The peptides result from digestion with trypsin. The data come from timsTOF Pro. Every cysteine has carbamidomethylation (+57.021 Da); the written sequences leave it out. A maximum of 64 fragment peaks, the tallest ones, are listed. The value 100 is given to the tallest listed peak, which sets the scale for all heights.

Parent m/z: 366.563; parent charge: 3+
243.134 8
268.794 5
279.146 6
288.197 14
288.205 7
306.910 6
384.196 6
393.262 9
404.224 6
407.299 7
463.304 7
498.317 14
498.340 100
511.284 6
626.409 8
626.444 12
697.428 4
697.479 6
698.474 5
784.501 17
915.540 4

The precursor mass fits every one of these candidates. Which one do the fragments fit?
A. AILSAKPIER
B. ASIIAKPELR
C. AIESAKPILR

Option C. Matches (b and y ions) = 0 for A, 1 for B and 5 for C.

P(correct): 90%
Annotated peaks:
498.340	y4
784.501	y7
626.444	y5
243.134	internal IE
288.205	y2
697.479	y6